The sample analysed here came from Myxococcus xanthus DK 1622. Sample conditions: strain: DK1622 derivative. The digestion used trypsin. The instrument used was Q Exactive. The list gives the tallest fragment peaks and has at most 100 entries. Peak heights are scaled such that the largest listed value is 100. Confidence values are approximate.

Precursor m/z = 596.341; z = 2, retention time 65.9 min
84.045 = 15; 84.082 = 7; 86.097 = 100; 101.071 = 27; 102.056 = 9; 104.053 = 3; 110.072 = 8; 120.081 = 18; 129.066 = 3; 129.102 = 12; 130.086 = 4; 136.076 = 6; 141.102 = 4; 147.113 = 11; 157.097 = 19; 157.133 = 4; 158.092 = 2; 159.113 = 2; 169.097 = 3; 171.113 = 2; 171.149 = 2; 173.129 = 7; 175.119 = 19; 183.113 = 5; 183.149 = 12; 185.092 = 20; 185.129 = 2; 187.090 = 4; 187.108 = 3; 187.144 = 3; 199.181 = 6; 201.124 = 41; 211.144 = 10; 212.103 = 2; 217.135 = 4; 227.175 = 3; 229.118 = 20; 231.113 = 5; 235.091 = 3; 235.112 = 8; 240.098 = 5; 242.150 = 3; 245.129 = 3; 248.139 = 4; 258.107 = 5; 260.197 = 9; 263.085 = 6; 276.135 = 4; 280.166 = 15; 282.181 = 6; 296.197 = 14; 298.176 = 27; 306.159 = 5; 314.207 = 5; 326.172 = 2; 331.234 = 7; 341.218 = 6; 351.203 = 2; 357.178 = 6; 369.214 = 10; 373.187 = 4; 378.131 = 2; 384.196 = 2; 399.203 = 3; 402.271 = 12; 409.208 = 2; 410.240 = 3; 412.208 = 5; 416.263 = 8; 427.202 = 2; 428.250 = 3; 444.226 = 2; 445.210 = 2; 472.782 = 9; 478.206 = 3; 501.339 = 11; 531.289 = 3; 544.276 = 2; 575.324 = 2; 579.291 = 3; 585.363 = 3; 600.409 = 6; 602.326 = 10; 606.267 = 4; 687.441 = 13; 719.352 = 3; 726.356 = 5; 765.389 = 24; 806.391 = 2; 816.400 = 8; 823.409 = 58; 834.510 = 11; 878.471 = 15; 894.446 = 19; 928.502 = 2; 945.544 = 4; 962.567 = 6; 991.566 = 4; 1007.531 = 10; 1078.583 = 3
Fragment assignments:
- Q-NH3 immonium, 84.045
- L/I immonium, 86.097
- Q immonium, 101.071
- Y immonium, 136.076
- y1-NH3, 158.092
- a2, 173.129
- y1, 175.119
- b2-H2O, 183.113
- b2, 201.124
- b3-H2O, 296.197
- b3, 314.207
- DLQ internal, 357.178
- y3, 416.263
- y4, 531.289
- y5, 602.326
- y6, 765.389
- y7, 878.471
- y8, 991.566
- y9, 1078.583
Top candidate: LSILYADLQR, 0.99
Modifications: none; Formula: C54H90N14O16; Calculated mass: 1190.6659 Da; Backbone bonds with an ion: 8 of 9; Protein: Tetratricopeptide repeat protein (MXAN_0945, Q1DDR7); Taxon: Myxococcus xanthus; Residues whose order the peaks leave open: L8-Q9
Another precursor seems to contribute: SPLAPFQFER/2 at m/z 596.31, with b2 185.092, b3 298.176, b4 369.214, y4 579.291, y5 726.356, y6 823.409, y7 894.446, y8 1007.531